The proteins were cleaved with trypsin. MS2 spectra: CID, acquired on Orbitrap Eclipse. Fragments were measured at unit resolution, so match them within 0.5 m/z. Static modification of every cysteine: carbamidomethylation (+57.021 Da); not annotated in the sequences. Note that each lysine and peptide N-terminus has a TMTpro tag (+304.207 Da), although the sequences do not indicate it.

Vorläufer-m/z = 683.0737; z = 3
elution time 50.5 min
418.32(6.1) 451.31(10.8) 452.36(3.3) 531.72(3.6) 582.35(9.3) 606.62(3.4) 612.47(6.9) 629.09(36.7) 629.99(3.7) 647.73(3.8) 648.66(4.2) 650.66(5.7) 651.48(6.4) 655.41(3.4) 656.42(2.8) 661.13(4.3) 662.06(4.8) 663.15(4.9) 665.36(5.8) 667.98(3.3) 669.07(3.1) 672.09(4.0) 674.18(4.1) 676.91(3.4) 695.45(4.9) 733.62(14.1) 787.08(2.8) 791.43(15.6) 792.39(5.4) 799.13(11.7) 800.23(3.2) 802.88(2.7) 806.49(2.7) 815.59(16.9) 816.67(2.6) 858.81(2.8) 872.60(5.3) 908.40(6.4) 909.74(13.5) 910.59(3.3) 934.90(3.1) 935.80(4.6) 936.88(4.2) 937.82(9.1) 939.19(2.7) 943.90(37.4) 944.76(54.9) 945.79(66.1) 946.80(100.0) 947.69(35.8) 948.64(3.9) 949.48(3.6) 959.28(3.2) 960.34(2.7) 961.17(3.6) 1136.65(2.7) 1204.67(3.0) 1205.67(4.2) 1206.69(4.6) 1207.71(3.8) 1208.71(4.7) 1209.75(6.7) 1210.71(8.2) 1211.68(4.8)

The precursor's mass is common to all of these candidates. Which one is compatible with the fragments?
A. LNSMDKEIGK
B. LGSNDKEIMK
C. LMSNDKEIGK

B fits best. Ion matches (b and y): 4 for A, 12 for B and 4 for C.

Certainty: very strong
Peaks accounted for: 418.32 = b1, 451.31 = y1, 452.36 = y1 M+1, 582.35 = y2, 612.47 = b6 2+, 629.09 = y5 2+, 695.45 = y3, 733.62 = b8 2+, 787.08 = y8 2+, 791.43 = b5, 792.39 = b5 M+1, 799.13 = b9 2+, 815.59 = y9 2+